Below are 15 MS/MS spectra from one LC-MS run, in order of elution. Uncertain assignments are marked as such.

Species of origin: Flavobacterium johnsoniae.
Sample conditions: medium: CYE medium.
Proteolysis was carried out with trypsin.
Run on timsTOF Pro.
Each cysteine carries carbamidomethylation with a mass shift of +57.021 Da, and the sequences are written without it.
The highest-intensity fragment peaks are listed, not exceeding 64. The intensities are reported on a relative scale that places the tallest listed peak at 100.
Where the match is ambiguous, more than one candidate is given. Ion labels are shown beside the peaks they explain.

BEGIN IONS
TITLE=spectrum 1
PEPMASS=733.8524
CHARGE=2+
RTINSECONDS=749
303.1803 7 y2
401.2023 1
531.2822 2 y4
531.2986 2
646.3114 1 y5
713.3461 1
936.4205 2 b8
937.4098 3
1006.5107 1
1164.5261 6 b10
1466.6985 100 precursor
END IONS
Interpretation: SNVSNRYDLDQR
Reliability: fairly confident, 90%
Calculated mass: 1465.6910 Da; Neutral mass: 1465.690 Da; Order taken from the database: S1-Y7, L9-D10, Q11-R12

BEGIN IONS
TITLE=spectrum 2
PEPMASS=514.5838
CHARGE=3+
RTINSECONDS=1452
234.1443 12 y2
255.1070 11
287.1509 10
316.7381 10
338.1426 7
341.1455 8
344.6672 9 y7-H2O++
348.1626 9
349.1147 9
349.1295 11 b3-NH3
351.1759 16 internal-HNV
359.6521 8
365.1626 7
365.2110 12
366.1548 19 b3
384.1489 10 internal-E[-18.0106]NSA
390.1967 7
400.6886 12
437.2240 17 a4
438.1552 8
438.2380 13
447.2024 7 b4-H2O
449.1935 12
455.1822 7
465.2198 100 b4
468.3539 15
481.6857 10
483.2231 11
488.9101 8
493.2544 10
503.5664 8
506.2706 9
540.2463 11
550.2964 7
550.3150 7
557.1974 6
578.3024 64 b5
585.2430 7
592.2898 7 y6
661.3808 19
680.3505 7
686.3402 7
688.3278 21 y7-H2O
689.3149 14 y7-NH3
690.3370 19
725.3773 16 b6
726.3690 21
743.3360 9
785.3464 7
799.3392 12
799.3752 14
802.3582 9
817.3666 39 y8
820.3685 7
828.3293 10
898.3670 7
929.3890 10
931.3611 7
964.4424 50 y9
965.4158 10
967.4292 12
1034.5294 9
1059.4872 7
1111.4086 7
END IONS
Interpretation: NHNVIFE[-18.0106]NSAEASK
Reliability: doubtful, 15%
Other contenders: NHNVIFENS[-18.0106]AEASK (doubtful, 10%); NHNVIFENSAE[-18.0106]ASK (doubtful, 5%); anything else (leaning, 70%)
These differ only in where the modification sits.
Neutral mass: 1540.730 Da

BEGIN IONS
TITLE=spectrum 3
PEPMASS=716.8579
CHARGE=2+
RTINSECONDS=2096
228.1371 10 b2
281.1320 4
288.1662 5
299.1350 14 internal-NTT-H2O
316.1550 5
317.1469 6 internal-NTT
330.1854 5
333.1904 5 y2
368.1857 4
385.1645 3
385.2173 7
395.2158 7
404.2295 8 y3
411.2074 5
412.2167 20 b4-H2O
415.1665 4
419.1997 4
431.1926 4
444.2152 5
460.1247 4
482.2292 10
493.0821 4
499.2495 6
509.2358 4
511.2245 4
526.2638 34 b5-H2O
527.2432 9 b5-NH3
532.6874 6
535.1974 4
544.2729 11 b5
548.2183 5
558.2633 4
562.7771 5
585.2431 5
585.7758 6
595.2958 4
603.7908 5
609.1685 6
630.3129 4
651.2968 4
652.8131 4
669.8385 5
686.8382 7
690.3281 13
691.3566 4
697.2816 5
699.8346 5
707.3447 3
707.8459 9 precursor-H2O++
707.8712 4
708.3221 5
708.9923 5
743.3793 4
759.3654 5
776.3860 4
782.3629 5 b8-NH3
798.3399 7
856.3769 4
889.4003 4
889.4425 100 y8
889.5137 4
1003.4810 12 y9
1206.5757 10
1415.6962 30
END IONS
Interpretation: LNTTNPTGTEAWK
Reliability: leaning, 80%
Other contenders: anything else (doubtful, 20%)
Neutral mass: 1431.701 Da

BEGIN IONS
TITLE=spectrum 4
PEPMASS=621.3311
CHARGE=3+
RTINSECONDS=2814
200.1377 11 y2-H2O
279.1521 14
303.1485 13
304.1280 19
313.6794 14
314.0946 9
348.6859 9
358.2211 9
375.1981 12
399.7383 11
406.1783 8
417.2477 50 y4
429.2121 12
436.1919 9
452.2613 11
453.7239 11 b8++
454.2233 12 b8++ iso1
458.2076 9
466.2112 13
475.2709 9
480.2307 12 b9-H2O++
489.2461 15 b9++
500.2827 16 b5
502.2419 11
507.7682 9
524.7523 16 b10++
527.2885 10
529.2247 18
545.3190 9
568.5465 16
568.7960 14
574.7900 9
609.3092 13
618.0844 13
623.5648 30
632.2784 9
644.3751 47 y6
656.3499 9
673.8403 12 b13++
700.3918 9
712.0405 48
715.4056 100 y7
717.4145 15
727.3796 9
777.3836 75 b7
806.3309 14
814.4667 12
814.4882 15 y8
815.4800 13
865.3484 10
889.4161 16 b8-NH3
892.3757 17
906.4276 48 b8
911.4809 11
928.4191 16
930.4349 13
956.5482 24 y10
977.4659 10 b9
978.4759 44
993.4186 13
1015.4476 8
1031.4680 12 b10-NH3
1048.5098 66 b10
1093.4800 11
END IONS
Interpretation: KTAQANYEAAVAQVAQAK
Reliability: confident, 99%
Calculated mass: 1860.9694 Da; Neutral mass: 1860.971 Da; Order taken from the database: K1-A5, N6-Y7, A15-K18

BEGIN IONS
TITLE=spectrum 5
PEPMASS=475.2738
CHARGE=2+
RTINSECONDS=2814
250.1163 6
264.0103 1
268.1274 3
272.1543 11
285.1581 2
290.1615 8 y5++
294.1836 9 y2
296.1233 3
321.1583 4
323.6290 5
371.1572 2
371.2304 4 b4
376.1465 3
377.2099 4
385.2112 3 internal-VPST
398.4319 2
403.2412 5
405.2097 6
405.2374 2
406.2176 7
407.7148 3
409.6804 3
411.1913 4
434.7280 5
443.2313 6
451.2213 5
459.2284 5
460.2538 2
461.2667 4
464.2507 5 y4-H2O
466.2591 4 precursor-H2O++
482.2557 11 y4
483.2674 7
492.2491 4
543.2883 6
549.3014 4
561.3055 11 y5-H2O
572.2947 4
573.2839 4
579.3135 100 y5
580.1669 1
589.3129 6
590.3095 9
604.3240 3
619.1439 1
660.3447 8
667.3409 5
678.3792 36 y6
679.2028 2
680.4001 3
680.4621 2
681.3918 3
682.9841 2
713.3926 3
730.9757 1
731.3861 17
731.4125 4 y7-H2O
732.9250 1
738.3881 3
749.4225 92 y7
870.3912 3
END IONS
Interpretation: SIAVPSTFK
Reliability: confident, 99%
Calculated mass: 948.5280 Da; Neutral mass: 948.533 Da; Order taken from the database: S1-I2, S6-T7, F8-K9

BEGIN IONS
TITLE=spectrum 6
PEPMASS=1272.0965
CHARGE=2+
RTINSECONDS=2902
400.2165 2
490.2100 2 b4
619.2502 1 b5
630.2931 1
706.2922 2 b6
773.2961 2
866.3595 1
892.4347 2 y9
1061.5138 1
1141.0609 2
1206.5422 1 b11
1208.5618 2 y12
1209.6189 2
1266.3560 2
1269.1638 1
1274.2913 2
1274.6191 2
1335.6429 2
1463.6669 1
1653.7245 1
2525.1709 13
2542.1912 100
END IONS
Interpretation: MMLNESTGIQTQQTSATSGNSSIR at M+1
Reliability: tentative, 55%
Other contenders: MMLNESTGIQTQ[+0.9840]QTSATSGNSSIR (doubtful, 5%); anything else (tentative, 40%)
Deamidation and a 13C precursor both add about 1 Da.
Neutral mass: 2542.178 Da (M+1 peak)

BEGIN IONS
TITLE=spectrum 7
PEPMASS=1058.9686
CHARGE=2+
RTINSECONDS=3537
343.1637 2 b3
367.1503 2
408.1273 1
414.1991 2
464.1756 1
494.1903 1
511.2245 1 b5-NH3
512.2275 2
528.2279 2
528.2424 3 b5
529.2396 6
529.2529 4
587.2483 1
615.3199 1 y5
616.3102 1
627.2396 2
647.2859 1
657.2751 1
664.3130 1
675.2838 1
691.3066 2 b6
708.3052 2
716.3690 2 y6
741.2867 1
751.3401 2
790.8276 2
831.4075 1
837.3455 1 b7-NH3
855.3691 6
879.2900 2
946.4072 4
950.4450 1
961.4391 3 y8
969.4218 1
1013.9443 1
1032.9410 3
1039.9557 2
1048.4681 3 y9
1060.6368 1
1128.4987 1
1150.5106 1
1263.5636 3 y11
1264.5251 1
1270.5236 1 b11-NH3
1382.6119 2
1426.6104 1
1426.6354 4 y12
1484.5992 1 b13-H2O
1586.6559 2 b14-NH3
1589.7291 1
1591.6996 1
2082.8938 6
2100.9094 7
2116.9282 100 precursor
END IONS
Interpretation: NIN[+0.9840]GQYYNTSMNTTFGYK
Reliability: fairly confident, 85%
Other contenders: anything else (doubtful, 15%)
Calculated mass: 2115.9208 Da; From protein: Iron complex outermembrane recepter protein (SAMN05444388_10372, A0A1M5KGD8); Protein's organism: Flavobacterium johnsoniae; Neutral mass: 2115.923 Da; Order taken from the database: N1-N3, G4-Q5, N8-T9, M11-N12, T14-K18

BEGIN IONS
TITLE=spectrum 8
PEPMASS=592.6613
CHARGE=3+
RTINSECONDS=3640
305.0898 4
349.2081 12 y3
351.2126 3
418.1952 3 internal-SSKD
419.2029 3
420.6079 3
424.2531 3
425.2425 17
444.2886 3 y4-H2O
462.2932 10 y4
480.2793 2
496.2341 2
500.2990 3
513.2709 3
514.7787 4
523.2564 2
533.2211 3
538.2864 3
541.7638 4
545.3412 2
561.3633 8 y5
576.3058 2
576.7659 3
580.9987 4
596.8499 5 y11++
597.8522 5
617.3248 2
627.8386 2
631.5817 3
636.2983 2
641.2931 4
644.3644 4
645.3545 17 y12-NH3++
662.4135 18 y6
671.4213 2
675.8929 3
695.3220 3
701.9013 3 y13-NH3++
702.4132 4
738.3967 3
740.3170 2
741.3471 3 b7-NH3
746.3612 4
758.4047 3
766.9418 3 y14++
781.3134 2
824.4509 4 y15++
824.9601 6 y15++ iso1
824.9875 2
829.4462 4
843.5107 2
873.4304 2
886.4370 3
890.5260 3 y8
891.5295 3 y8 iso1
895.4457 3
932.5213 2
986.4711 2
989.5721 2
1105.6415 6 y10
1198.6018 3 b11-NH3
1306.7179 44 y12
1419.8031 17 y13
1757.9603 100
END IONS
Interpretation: QDLINSSKDLTVLTTK
Reliability: confident, 99%
Calculated mass: 1774.9676 Da; Neutral mass: 1774.962 Da; Order taken from the database: S7-K8, D9-L10, T14-K16

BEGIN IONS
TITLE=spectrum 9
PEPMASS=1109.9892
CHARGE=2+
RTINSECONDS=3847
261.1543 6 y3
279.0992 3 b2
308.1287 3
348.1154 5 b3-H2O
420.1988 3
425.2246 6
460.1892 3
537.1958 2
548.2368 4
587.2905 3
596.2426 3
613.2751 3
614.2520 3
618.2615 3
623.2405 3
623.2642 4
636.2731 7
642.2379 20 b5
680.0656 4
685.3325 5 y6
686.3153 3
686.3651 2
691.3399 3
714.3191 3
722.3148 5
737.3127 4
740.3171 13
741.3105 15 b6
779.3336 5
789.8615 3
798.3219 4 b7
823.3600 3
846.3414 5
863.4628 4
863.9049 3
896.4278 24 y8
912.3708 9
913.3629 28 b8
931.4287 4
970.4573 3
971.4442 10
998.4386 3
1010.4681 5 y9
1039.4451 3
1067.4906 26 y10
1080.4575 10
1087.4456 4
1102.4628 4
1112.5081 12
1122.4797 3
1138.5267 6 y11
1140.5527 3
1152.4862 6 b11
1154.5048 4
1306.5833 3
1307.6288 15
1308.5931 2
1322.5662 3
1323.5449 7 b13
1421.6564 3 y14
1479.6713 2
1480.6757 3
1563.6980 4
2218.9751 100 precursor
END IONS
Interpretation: DYSQ[+0.9840]FVGDPAAGNPNNFYGGK
Reliability: tentative, 60%
Other contenders: DYSQFVGDPAAGNPNNFYGGK at M+1 (doubtful, 15%); anything else (doubtful, 25%)
Deamidation and a 13C precursor both add about 1 Da.
Neutral mass: 2217.964 Da

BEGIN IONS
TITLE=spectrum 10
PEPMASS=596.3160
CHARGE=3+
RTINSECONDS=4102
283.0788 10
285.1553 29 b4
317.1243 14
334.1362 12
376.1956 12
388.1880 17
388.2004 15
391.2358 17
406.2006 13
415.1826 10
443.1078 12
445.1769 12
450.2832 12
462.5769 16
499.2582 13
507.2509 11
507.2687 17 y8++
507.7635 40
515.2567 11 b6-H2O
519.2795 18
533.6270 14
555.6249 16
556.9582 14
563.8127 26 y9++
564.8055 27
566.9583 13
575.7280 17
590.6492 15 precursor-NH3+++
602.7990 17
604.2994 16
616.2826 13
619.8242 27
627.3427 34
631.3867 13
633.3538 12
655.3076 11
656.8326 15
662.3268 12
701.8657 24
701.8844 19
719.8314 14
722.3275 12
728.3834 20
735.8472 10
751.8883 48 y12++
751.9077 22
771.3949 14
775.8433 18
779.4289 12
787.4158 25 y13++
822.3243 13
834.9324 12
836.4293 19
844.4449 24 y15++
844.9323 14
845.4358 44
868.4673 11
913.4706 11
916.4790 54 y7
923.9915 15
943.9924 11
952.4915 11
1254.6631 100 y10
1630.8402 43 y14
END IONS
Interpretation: VGGATFQIPMQ[+0.9840]IRPDR
Reliability: fairly confident, 90%
Calculated mass: 1785.9196 Da; From protein: Small ribosomal subunit protein uS7 (rpsG, A5FMY4); Protein's organism: Flavobacterium johnsoniae; Neutral mass: 1785.926 Da; Order taken from the database: T5-F6, M10-R16

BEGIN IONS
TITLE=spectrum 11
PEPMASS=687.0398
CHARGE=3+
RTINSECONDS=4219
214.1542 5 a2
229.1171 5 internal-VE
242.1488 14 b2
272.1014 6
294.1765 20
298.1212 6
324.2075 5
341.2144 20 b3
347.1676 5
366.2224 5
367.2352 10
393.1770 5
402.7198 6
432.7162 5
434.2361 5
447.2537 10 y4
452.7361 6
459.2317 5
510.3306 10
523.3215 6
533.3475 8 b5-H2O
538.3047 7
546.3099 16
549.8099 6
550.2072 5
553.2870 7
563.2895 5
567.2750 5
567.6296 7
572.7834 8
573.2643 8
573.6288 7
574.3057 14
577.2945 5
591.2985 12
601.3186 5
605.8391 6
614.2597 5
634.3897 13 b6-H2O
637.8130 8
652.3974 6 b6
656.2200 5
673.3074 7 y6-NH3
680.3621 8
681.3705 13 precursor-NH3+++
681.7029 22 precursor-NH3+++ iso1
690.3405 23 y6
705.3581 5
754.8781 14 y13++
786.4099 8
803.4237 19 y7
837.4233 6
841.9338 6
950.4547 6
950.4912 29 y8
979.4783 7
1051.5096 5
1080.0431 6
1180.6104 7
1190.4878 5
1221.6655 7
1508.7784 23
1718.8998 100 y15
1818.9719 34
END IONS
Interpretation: QIVPITVEQTFINEN[+0.9840]GKK
Reliability: leaning, 80%
Other contenders: anything else (doubtful, 20%)
Neutral mass: 2058.098 Da

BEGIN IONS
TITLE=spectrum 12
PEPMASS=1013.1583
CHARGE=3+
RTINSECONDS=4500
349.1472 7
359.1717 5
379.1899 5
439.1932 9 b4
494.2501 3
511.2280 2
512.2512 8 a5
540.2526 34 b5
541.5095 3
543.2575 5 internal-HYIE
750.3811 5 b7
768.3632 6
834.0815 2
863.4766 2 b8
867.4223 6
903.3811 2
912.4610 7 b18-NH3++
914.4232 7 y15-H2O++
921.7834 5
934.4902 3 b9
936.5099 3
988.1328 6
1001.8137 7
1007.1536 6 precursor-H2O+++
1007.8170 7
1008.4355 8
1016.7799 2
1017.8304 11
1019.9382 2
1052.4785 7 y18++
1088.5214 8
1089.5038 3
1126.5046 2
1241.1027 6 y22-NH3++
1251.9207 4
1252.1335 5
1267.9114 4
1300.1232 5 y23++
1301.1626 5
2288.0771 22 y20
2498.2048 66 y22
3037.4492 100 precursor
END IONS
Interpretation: GFAYTPIIASGNNANVLHYIEN[+0.9840]NQQCK
Reliability: doubtful, 10%
Other contenders: GFAYTPIIASGNNANVLHYIENN[+0.9840]QQCK (doubtful, 10%); GFAYTPIIASGNN[+0.9840]ANVLHYIENNQQCK (doubtful, 10%); GFAYTPIIASGNNAN[+0.9840]VLHYIENNQQCK (doubtful, 10%); anything else (tentative, 60%)
These differ only in where the modification sits.
Neutral mass: 3036.453 Da

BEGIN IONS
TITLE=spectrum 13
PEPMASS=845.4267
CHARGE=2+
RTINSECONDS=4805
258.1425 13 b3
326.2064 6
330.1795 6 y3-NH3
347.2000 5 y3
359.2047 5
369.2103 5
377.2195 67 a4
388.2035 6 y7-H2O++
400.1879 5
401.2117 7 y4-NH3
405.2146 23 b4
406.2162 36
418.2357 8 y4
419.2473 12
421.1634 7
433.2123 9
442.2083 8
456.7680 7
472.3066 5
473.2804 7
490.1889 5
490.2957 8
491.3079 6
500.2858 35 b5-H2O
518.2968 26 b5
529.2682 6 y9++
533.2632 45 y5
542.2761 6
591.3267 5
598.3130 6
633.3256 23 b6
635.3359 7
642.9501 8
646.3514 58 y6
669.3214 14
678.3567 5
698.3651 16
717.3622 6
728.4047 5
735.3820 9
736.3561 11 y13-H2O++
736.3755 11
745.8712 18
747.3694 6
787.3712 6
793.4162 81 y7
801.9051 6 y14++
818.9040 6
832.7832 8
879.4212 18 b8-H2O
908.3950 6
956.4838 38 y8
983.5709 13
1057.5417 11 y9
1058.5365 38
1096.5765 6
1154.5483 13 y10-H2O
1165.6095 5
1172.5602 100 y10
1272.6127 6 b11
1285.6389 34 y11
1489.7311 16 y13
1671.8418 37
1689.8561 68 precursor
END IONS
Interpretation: SLGFLDTYFIDATAR
Reliability: confident, 99%
Calculated mass: 1688.8410 Da; From protein: SusC-like TonB-dependent receptor (Fjoh_0403, A5FMY7); Protein's organism: Flavobacterium johnsoniae; Neutral mass: 1688.839 Da; Order taken from the database: T13-R15

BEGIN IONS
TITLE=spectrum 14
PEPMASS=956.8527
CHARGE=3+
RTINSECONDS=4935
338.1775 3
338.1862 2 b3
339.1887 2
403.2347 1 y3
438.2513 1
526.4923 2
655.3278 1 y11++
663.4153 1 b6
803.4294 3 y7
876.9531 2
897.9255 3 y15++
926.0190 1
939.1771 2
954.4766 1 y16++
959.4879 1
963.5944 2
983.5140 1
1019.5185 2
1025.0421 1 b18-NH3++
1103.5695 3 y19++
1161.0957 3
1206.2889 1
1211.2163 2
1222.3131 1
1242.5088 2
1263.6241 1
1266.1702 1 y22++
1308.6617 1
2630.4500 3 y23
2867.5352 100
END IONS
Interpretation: THVVIIQAVLDRDVYQ[+0.9840]DVATIDVER
Reliability: doubtful, 30%
Other contenders: anything else (leaning, 70%)
Neutral mass: 2867.536 Da

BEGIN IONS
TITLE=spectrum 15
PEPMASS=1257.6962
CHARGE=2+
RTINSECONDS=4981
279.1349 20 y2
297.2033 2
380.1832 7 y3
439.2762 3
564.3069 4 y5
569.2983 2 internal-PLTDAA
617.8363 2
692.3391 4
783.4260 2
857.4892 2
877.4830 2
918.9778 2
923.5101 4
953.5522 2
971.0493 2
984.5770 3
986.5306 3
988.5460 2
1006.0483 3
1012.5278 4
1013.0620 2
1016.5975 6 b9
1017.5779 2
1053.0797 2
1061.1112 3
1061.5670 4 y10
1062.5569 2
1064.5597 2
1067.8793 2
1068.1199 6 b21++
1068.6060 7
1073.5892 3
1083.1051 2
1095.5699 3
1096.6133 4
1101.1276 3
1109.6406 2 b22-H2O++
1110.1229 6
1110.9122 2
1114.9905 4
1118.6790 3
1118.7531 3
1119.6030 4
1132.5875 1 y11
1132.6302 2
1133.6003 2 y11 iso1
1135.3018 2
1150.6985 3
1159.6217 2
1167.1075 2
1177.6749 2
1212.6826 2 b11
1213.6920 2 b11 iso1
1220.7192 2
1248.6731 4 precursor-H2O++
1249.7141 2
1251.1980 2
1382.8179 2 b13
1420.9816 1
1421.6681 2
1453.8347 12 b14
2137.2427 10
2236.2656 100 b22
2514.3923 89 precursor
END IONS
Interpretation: LLVPIHDLDPVVAAPLTDAALTPY
Reliability: leaning, 80%
Other contenders: anything else (doubtful, 20%)
Neutral mass: 2513.378 Da